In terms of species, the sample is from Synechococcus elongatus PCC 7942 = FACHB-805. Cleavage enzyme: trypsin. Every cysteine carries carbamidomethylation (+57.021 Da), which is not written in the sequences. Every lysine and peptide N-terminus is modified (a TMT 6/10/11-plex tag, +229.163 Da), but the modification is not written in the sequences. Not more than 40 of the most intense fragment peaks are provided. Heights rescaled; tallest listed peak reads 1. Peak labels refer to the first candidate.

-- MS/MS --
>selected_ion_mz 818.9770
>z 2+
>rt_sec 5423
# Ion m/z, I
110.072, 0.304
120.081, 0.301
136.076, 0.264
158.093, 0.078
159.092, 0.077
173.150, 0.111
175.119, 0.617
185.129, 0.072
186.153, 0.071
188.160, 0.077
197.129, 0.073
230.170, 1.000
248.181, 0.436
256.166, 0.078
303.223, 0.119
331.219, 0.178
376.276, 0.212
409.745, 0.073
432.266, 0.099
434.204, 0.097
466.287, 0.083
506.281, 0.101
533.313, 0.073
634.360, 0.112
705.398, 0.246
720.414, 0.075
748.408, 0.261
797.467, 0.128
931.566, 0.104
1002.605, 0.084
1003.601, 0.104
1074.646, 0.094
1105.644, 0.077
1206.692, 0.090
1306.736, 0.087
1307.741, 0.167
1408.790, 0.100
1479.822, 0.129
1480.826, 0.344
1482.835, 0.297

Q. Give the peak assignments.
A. 120.081 = immonium F, 158.093 = y1-NH3, 175.119 = y1, 230.170 = intact tag, 256.166 = internal IAA, 303.223 = a1, 331.219 = b1, 432.266 = b2, 434.204 = y3-NH3, 533.313 = b3, 634.360 = b4, 705.398 = b5, 931.566 = b7, 1002.605 = b8, 1003.601 = y9, 1306.736 = y12

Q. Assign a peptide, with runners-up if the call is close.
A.
1. TTTTALIAAIFER [very high, 99%]

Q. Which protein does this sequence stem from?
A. UDP-N-acetylmuramoylalanine--D-glutamate ligase (murD, Q31MM2), residues 121 to 133.

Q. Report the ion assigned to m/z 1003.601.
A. The m/z 1003.601 peak is y9, meaning the last 9 residues (ALIAAIFER), charge 1+.